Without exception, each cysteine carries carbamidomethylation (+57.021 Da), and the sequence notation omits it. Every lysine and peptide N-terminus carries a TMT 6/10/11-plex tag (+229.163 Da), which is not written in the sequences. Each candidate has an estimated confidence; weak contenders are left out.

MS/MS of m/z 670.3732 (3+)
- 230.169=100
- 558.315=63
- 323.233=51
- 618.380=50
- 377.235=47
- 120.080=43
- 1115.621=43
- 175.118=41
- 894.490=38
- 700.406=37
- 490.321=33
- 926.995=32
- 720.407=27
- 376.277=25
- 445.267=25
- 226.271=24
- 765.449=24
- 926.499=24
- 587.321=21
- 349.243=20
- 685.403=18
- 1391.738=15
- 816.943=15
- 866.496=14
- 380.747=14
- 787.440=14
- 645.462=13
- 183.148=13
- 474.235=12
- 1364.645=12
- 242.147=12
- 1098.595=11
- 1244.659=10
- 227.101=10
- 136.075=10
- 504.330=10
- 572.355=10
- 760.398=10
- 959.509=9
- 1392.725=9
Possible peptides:
  FIQFEPEEDIKR (confident, 99%)
Modifications: only the fixed ones | Formula: C87[13C]8H147N19[15N]2O26 | Measured neutral mass: 2008.098 Da
Fragment ions: 230.169 is intact tag, 558.315 is y7 2+, 323.233 is y3 2+, 618.380 is b3, 377.235 is b1, 120.080 is imm. F, 1115.621 is y7, 175.118 is y1, 894.490 is b5, 490.321 is b2, 445.267 is y5 2+, 765.449 is b4, 349.243 is a1, 1391.738 is y9, 816.943 is y11 2+, 866.496 is a5, 380.747 is y4 2+, 645.462 is y3, 1364.645 is b9, 242.147 is internal IQ, 1098.595 is y7-NH3, 1244.659 is y8, 227.101 is internal EP, 760.398 is y10 2+

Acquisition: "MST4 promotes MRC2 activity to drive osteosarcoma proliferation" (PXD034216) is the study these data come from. Derived from Homo sapiens. The sample: strain: SaOS-2; material: osteosarcoma cells; tmt mix: MST4 overexpression and empty vector control, three replicates each. Peptides were generated by digestion with trypsin. Peptides were fragmented with HCD and the spectra were recorded on Orbitrap Fusion.